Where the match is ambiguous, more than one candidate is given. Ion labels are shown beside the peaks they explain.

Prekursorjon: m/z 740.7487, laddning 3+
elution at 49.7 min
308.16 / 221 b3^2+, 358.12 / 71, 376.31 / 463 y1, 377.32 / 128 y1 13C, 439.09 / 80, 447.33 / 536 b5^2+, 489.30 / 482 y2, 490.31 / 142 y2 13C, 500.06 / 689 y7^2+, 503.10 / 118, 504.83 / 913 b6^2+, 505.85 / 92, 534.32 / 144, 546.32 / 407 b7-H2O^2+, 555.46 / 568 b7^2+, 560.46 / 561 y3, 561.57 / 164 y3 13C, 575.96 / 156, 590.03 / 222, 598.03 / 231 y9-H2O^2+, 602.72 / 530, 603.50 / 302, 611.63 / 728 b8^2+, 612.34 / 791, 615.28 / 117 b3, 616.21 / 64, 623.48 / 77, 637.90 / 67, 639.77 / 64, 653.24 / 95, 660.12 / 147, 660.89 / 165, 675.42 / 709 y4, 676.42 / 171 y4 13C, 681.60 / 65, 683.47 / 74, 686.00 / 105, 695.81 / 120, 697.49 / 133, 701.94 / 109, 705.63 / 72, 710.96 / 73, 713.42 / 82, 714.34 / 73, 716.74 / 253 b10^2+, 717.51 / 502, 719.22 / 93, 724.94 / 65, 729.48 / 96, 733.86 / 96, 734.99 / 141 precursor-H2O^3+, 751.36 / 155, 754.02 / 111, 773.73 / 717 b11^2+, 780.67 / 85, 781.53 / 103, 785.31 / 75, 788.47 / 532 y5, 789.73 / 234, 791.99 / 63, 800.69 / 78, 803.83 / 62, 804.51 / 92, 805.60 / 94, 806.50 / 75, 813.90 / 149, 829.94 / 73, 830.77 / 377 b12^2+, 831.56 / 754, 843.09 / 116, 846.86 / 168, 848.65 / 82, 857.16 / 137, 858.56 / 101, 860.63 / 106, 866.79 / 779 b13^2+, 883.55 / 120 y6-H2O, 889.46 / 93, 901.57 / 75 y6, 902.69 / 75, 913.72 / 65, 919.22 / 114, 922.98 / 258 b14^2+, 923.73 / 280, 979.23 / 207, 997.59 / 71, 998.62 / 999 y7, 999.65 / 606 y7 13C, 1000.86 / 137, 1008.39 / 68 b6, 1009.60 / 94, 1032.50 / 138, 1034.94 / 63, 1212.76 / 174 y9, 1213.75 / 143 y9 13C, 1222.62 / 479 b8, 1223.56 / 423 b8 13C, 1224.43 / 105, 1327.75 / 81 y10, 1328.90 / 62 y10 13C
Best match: (+229.16)-RNDYDDTIPILDALK(+229.16) [99%]
Modifications: a TMT 6/10/11-plex tag on the N-terminus and a TMT 6/10/11-plex tag on K15
Monoisotopic mass: 2219.2203 Da
Error: +1.8 ppm
Intensity explained: 59%
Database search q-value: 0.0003
From protein: Mucosa-associated lymphoid tissue lymphoma translocation protein 1 (MALT1, Q9UDY8)
Species: Homo sapiens
Neutral mass: 2219.224 Da

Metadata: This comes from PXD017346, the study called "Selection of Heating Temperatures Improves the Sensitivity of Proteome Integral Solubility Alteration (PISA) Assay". Taxonomy: Homo sapiens. Conditions of this sample: material: cell line lysate. The proteins had been digested by trypsin. For these measurements the instrument was Orbitrap Fusion and fragmentation was done by CID. Fragments were measured at unit resolution, so match them within 0.5 m/z.